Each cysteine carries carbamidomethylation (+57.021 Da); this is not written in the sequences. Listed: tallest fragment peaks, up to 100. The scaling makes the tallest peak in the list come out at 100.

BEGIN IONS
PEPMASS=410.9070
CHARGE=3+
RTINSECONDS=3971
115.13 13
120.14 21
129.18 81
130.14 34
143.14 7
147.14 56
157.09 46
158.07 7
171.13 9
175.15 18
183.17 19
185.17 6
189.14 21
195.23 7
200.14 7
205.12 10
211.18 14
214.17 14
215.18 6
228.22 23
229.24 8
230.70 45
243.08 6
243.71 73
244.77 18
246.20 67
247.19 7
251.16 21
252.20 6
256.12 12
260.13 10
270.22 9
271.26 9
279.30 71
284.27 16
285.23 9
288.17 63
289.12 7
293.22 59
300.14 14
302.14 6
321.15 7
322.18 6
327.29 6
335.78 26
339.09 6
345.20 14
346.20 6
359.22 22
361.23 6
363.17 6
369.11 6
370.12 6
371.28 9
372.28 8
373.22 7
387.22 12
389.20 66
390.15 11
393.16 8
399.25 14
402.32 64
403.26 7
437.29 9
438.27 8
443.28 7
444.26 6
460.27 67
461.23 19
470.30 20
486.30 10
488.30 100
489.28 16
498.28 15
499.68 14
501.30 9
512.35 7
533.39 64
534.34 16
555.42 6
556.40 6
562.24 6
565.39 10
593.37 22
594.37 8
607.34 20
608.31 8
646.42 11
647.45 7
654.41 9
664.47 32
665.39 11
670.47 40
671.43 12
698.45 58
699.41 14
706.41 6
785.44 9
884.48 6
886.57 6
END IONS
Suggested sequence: TMRVPLMGVVK
Conf.: 0.99
Close rivals: none close
Modified residues: none; Formula: C54H99N15O13S2; Calculated monoisotopic mass: 1229.6988 Da; Matched intensity: 40%; Bonds covered: 9 of 10; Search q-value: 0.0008; Order not fixed by the main ion series: M2-R3
Interpreted peaks: 129.18 -> y1-H2O+; 147.14 -> y1+; 195.23 -> b3++; 205.12 -> a2+; 228.22 -> y2-H2O+; 246.20 -> y2+; 293.22 -> b5++; 327.29 -> y3-H2O+; 345.20 -> y3+; 361.23 -> a3+; 389.20 -> b3+; 390.15 -> b3+ 13C; 402.32 -> y4+; 403.26 -> y4+ 13C; 470.30 -> b4-H2O+; 488.30 -> b4+; 489.28 -> b4+ 13C; 533.39 -> y5+; 534.34 -> y5+ 13C; 565.39 -> y10++; 646.42 -> y6+; 698.45 -> b6+; 699.41 -> b6+ 13C; 886.57 -> b8+

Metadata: The study covers Rhizobium sp. Leaf68 and Sphingomonas sp. Leaf257. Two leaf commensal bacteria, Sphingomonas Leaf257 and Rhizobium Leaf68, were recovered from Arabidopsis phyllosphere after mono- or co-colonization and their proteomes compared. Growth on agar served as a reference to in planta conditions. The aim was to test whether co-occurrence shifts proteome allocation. The digestion used trypsin. Tandem mass spectra were obtained on Orbitrap Fusion by means of HCD fragmentation. Fragments were measured at unit resolution, so match them within 0.5 m/z.